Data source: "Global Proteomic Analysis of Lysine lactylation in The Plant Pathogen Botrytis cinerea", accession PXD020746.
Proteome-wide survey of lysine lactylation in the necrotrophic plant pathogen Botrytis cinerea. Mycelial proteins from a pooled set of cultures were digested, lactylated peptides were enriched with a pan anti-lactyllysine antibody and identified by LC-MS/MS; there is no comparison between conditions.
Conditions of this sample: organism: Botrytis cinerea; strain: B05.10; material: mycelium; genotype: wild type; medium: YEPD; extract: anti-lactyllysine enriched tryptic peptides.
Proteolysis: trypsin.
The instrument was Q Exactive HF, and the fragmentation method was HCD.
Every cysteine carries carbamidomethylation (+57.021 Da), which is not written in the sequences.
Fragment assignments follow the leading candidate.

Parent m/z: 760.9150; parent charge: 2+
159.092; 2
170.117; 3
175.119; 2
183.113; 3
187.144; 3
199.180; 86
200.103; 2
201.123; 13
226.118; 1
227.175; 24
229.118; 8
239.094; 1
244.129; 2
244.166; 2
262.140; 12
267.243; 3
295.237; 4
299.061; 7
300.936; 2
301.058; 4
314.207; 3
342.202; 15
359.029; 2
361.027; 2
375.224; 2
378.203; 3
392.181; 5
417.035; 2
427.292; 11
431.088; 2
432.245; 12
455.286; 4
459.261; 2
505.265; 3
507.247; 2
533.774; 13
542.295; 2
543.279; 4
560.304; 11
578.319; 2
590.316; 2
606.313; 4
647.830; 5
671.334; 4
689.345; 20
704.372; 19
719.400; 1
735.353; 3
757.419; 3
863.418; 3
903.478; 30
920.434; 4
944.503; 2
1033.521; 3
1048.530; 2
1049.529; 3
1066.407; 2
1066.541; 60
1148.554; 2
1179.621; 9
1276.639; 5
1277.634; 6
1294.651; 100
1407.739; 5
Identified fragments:
| m/z | ion |
|---|---|
| 262.140 | y2 |
| 375.224 | y3 |
| 432.245 | y4 |
| 560.304 | y5 |
| 689.345 | y6 |
| 903.478 | y7 |
| 1066.541 | y8 |
| 533.774 | y8^2 |
| 1179.621 | y9 |
| 590.316 | y9^2 |
| 1294.651 | y10 |
| 647.830 | y10^2 |
| 1407.739 | y11 |
| 704.372 | y11^2 |
| 227.175 | b2 |
| 342.202 | b3 |
| 455.286 | b4 |
| 244.129 | y2-18 |
| 542.295 | y5-18 |
| 543.279 | y5-17 |
| 671.334 | y6-18 |
| 1048.530 | y8-18 |
| 1276.639 | y10-18 |
| 1277.634 | y10-17 |
| 944.503 | b7-17 |
| 199.180 | a2 |
| 314.207 | a3 |
| 427.292 | a4 |
| 201.123 | internal ID-28 |
| 229.118 | internal ID |
| 378.203 | internal YK(hib) |
| 392.181 | internal DLY |
| 505.265 | internal IDLY |
| 507.247 | internal YK(hib)E |
| 606.313 | internal DLYK(hib) |
Candidate: IIDLYK(hib)EQGIDK
Estimated confidence: fairly confident, 90%
Modified residues: hydroxyisobutyrylation on K6; Formula: C69H113N15O23; Error: +1.4 ppm; Matched intensity: 87%; Cleavages seen: 10 of 11; Measured neutral mass: 1519.815 Da; Order taken from the database: D11-K12